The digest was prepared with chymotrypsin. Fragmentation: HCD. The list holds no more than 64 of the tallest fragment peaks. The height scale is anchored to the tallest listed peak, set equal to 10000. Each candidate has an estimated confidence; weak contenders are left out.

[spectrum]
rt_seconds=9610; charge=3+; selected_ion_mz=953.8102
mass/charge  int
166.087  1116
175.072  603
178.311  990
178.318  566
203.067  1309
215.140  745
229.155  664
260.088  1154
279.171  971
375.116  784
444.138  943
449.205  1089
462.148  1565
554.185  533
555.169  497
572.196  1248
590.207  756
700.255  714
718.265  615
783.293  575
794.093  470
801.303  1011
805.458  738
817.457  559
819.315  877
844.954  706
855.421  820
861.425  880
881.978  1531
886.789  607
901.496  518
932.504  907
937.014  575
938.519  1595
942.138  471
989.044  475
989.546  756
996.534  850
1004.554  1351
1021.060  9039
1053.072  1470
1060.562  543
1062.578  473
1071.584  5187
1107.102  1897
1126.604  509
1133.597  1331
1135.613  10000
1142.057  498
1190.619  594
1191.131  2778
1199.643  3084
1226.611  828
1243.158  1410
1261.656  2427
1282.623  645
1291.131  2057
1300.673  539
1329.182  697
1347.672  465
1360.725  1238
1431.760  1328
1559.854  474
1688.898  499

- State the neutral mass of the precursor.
  2858.409 Da, from (m/z − 1.00728) × 3.

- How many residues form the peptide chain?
  A total of 28 residues.

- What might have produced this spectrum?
  SDGN(deam)SQGATPAAIEKAVQEAQRAGIEIF
Match probability: 0.99
Lower-ranked matches: none close

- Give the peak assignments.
  y22 2+ 1135.613, y19 2+ 1021.060, y20 2+ 1071.584, y23 2+ 1199.643, y23-NH3 2+ 1191.131, y11 1261.656, b26 2+ 1291.131, y21 2+ 1107.102, b5 462.148, y24 2+ 1243.158, y9 1004.554, y10 1133.597, y13 1431.760, b2 203.067, b6-H2O 572.196, y12 1360.725, b3 260.088, y1 166.087, b9-H2O 801.303, y2 279.171, b5-H2O 444.138, b9 819.315, b25 2+ 1226.611, b4 375.116, b6 590.207, y7 805.458, b8-H2O 700.255, y15 2+ 844.954, y26 2+ 1329.182, b26-NH3 2+ 1282.623, b8 718.265, a2 175.072, y17 2+ 937.014, y25 2+ 1300.673, y16 2+ 901.496, y22-H2O 2+ 1126.604, y15 1688.898, y14 1559.854, y20-H2O 2+ 1062.578, b27 2+ 1347.672

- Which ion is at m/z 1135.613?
  The peak at m/z 1135.613 is the ion y22 2+, which here means the last 22 residues (GATPAAIEKAVQEAQRAGIEIF), charge 2+.

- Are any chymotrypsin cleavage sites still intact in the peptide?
  None were missed.